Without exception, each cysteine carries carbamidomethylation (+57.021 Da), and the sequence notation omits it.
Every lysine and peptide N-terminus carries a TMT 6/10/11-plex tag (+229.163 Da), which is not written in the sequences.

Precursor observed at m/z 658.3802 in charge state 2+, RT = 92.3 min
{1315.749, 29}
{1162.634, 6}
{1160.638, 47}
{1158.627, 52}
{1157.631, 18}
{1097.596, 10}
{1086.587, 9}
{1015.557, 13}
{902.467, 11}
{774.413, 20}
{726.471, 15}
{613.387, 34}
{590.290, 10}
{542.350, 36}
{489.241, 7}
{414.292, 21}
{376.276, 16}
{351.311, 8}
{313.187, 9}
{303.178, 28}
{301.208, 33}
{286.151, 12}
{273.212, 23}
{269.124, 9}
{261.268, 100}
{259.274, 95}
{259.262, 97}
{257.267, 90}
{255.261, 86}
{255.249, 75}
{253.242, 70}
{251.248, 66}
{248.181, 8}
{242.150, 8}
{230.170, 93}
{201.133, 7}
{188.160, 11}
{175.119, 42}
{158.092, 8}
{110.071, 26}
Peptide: ALQALTGEQR
Posterior probability: 99%
Other possibilities: nothing close
Mods: only the fixed ones
Molecular formula: C53[13C]4H99N16[15N]O18
Theoretical neutral mass: 1314.7459 Da
Intensity explained: 33%
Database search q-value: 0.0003
Species: Mytilus galloprovincialis
Stretches of unproven order: G7-E8
Fragment ions:
230.170 intact tag
175.119 y1
542.350 b3
613.387 b4
301.208 b1
1315.749 precursor
303.178 y2
273.212 a1
414.292 b2
774.413 y7
726.471 b5
1015.557 y9
286.151 y2-17
902.467 y8
590.290 y5
313.187 int(LQA)
158.092 y1-17
489.241 y4

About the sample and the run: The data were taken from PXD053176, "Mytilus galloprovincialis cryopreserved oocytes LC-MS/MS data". Organism of origin: Mytilus galloprovincialis. Conditions of this sample: material: oocytes; multiplexed conditions: seawater control, DMSO 1.5 M, ethylene glycol 1.5 M, each cryoprotectant with flash freezing or monitored slow freezing; fraction: 4. Peptides were generated by digestion with trypsin. Acquired on LTQ Orbitrap Elite.